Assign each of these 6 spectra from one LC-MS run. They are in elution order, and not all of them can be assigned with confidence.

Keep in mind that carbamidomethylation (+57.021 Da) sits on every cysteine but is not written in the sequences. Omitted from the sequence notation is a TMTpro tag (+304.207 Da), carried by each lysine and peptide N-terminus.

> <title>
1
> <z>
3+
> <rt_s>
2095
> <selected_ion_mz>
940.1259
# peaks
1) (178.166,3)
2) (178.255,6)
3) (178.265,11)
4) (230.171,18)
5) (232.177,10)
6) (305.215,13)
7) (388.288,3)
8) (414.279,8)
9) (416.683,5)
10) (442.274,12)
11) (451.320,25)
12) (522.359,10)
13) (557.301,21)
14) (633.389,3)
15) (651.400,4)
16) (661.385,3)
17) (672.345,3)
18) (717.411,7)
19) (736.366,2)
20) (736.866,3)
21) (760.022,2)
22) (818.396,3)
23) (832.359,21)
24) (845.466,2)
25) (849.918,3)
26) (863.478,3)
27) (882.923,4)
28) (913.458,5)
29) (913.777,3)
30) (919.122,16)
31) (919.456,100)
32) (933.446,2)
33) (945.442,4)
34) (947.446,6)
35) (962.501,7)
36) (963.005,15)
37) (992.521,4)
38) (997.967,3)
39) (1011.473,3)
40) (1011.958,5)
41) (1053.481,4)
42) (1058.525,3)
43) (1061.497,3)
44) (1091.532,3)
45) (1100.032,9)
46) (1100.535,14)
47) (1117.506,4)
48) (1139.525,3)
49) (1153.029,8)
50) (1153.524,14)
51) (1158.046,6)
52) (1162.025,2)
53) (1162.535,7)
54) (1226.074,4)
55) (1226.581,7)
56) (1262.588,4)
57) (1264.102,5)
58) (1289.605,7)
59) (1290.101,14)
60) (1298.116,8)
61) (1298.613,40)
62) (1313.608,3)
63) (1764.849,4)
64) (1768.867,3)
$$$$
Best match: HDCDLLREQ[Deamidated]YEEEQESK isolated at M+1 - high
Fragment annotation: 451.320 = y1; 442.274 = b1; 557.301 = b2; 832.359 = b4; 416.683 = b4++; 945.442 = b5; 1058.525 = b6; 672.345 = b8++; 736.866 = b9++; 818.396 = b10++; 1764.849 = b11; 882.923 = b11++; 947.446 = b12++; 1011.958 = b13++; 414.279 = a1; 305.215 = tag ion

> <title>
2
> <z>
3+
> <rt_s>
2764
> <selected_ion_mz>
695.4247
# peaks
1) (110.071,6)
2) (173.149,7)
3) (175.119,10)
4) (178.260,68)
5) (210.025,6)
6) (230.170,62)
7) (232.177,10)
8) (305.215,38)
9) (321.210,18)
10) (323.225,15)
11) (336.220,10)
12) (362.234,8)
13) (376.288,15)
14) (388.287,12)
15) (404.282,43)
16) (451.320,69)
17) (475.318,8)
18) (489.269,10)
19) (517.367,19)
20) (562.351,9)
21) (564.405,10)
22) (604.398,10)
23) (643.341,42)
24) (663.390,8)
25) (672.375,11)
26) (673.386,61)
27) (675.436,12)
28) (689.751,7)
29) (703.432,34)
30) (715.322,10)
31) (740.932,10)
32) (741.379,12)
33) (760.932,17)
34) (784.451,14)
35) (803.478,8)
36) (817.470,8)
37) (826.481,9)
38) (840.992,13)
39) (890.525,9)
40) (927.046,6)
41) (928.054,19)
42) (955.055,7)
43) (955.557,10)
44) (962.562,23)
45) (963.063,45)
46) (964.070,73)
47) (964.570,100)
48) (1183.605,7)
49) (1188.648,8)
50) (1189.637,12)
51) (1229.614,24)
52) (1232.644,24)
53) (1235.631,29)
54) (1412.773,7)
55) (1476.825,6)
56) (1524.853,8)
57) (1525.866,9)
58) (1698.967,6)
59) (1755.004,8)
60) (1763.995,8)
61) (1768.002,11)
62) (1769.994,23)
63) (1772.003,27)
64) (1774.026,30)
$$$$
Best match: VLSGED[Dehydrated]KSNIK - low; or VLSGEDKS[Dehydrated]NIK - very low; or VLSGE[Dehydrated]DKSNIK - very low
Fragment annotation (first sequence): 451.320 = y1; 564.405 = y2; 740.932 = y8++; 784.451 = y9++; 840.992 = y10++; 404.282 = b1; 517.367 = b2; 604.398 = b3; 760.932 = b9++; 817.470 = b10++; 376.288 = a1; 689.751 = p-NH3+++; 305.215 = tag ion

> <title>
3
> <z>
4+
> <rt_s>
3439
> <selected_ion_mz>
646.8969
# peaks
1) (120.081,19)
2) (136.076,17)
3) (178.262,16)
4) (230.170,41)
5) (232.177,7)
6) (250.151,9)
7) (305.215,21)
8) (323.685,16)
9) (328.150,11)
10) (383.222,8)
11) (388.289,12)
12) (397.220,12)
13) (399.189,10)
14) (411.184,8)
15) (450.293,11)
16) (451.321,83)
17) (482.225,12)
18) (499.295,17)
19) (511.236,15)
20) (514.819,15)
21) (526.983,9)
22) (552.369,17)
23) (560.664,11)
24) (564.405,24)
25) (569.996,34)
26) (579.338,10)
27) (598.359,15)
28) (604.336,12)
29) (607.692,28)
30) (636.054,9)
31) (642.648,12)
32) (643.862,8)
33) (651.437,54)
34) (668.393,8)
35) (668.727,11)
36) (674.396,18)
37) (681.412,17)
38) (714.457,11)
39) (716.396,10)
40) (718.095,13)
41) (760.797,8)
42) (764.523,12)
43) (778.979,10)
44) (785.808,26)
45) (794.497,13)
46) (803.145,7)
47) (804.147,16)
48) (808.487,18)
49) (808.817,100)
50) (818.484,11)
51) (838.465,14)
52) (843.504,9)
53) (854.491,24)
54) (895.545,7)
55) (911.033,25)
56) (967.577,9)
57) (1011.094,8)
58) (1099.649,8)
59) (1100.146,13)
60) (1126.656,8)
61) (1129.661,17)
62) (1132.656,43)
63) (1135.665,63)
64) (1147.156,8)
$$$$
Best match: KKEEEELISLK, carrying a sodium ion in place of a proton (+21.982 Da) at an undetermined site - high
Fragment annotation: 451.321 = y1; 564.405 = y2; 651.437 = y3; 764.523 = y4; 514.819 = y6++; 579.338 = y7++; 643.862 = y8++; 714.457 = b4++; 778.979 = b5++; 854.491 = b6++; 569.996 = b6+++; 911.033 = b7++; 607.692 = b7+++; 967.577 = b8++; 1011.094 = b9++; 674.396 = b9+++; 642.648 = p-NH3++++; 305.215 = tag ion

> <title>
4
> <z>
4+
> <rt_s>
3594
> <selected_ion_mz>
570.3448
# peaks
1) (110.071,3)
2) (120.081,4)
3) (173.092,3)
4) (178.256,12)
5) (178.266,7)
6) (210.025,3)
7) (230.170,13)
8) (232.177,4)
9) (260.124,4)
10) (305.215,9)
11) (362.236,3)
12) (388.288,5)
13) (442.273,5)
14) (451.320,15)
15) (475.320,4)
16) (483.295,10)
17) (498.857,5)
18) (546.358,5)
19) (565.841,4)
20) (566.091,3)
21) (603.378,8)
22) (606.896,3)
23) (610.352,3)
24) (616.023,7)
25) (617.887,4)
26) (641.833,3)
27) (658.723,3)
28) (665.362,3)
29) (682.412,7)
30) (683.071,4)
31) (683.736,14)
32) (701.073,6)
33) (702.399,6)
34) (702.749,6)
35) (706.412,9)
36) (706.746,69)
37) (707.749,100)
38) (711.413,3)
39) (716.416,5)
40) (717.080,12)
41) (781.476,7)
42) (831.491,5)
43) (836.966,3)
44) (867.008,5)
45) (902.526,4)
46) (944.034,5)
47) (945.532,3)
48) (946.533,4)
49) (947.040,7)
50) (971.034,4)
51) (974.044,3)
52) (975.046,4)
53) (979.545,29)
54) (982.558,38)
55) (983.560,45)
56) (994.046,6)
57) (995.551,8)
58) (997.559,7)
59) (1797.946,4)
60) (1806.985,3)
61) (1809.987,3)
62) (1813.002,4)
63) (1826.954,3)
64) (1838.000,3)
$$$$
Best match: GLAGVENVSELKK plus a sodium ion in place of a proton (+21.982 Da), site not determined - low
Fragment annotation: 451.320 = y1; 498.857 = y3++; 617.887 = y5++; 483.295 = y7+++; 867.008 = y10++; 902.526 = y11++; 362.236 = b1; 475.320 = b2; 546.358 = b3; 603.378 = b4; 831.491 = b6; 945.532 = b7; 565.841 = p-H2O++++; 566.091 = p-NH3++++; 305.215 = tag ion

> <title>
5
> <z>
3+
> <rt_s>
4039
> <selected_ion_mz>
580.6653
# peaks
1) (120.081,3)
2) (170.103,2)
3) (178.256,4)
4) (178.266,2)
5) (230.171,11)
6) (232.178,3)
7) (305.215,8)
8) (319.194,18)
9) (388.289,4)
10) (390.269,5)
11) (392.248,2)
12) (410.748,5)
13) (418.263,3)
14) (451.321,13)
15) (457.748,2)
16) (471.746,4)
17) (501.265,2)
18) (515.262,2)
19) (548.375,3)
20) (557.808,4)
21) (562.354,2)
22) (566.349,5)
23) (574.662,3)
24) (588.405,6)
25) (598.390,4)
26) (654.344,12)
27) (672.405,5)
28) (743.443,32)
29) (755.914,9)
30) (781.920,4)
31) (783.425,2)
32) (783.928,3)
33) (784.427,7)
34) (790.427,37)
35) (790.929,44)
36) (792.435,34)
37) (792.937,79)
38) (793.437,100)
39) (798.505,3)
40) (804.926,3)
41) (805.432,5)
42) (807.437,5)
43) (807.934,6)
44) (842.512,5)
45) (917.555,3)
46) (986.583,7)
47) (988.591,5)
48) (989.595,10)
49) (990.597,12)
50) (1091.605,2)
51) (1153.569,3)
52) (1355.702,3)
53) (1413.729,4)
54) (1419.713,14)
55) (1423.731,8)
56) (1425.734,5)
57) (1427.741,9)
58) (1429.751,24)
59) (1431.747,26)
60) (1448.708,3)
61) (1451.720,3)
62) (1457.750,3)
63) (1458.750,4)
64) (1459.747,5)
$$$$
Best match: SGSLAAESIFK with a sodium ion in place of a proton (+21.982 Da) (unlocalised) - low
Fragment annotation: 451.321 = y1; 598.390 = y2; 798.505 = y4; 1091.605 = y7; 392.248 = b1; 574.662 = p-H2O+++; 120.081 = Imm-F; 305.215 = tag ion

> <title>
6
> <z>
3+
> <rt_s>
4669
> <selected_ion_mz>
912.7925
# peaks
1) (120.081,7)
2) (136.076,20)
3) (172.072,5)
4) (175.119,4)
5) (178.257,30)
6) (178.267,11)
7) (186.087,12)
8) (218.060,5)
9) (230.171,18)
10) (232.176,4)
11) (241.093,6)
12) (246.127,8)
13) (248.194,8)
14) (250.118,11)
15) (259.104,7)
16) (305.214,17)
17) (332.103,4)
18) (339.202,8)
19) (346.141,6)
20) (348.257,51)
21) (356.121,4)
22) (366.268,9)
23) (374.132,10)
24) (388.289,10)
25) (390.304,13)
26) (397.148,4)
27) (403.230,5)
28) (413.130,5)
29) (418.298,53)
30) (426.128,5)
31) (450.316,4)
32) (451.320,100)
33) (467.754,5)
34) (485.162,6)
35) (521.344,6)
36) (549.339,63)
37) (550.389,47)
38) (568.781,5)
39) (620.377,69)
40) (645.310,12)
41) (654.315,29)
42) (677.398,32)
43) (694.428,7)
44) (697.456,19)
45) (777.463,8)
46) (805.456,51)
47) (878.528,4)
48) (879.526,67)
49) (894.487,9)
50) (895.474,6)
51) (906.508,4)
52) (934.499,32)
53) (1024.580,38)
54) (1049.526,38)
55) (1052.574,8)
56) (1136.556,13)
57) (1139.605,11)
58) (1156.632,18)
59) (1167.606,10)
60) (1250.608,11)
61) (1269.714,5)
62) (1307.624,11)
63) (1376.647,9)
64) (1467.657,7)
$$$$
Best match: LMAGQEDSNGCINYE[Dehydrated]AFVK - high
Precursor error: +0.5 ppm
Fragment annotation: 451.320 = y1; 550.389 = y2; 697.456 = y3; 879.526 = y5; 1156.632 = y7; 1269.714 = y8; 418.298 = b1; 549.339 = b2; 620.377 = b3; 677.398 = b4; 805.456 = b5; 934.499 = b6; 1049.526 = b7; 1136.556 = b8; 1250.608 = b9; 1307.624 = b10; 1467.657 = b11; 1024.580 = y6-H2O; 1139.605 = y7-NH3; 390.304 = a1; 521.344 = a2; 777.463 = a5; 906.508 = a6; 172.072 = int NG; 186.087 = int GQ; 218.060 = int GC; 241.093 = int SNG-H2O; 259.104 = int SNG; 332.103 = int NGC; 346.141 = int YE[Dehydrated]A; 374.132 = int DSNG; 120.081 = Imm-F; 136.076 = Imm-Y; 305.214 = tag ion

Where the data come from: Sample species: Mus musculus. The study asks how mutant CHCHD10 drives metabolic rewiring and the mitochondrial integrated stress response in the heart before bioenergetic failure. Heart tissue from CHCHD10 knock-in mutant mice and wild-type controls was profiled by proteomics. Experimental condition: material: heart. Proteolysis: trypsin. Which instrument and fragmentation? Orbitrap Fusion Lumos and HCD.